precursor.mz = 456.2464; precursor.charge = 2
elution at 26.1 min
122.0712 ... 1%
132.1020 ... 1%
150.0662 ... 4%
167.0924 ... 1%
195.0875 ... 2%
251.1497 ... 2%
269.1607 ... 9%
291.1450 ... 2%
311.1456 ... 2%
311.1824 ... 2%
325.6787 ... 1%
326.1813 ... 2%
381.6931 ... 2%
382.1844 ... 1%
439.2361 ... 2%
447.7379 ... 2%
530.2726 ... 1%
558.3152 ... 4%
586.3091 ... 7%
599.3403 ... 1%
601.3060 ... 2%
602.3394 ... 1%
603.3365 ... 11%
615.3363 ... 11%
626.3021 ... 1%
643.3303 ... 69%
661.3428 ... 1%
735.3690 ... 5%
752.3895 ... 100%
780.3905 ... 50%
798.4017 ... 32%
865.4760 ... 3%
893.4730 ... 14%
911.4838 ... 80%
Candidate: GPRAGFGHL (confidence 99%)
Mass error: +1.0 ppm
Intensity explained: 80%
Cleavages seen: 6 of 8
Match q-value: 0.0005
Protein match: ATP-dependent RNA helicase DHX58 (DHX58, Q96C10)
Species: Homo sapiens
Observed mass: 910.478 Da
Order taken from the database: G1-R3
Assignments: a(8) at 752.39; precursor at 911.48; b(7) at 643.33; b(8) at 780.39; a(7) at 615.34; y(2) at 269.16; b(6) at 586.31; a(6) at 558.32; b(8)-H2O 2+ at 381.69; y(6) at 601.31; y(3) at 326.18; y(2)-H2O at 251.15; b(5) at 439.24; b(3) at 311.18; b(7)-NH3 at 626.30; y(5) at 530.27; y(1) at 132.10; b(8)-NH3 2+ at 382.18

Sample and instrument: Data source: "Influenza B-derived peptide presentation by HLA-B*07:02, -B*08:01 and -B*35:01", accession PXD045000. Species sampled: Homo sapiens. Sample details: strain: C1R.B*07:02; material: B-lymphoblastoid cells; genotype: transfected with HLA-B*07:02; treatment: uninfected; extract: HLA class I peptides immunopurified with W6/32 antibody; fraction: pool 5. No protease digestion was performed before the peptides were measured. The spectra were recorded on Q Exactive.